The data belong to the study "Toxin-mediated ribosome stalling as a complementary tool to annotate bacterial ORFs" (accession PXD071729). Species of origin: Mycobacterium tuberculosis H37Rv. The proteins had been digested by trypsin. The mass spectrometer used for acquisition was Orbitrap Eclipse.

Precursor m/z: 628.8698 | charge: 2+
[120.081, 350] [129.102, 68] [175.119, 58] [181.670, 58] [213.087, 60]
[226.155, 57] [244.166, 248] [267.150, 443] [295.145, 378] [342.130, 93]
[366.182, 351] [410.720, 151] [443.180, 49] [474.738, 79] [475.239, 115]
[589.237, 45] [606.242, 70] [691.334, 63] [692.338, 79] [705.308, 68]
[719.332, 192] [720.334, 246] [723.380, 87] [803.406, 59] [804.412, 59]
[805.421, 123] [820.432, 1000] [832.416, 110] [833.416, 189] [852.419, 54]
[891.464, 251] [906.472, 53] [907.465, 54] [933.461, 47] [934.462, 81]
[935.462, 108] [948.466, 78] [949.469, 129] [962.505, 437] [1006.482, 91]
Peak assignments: y_1 +R at 175.119
Top candidate: KEAVAAAVAASLR (low)
Neutral mass: 1255.725 Da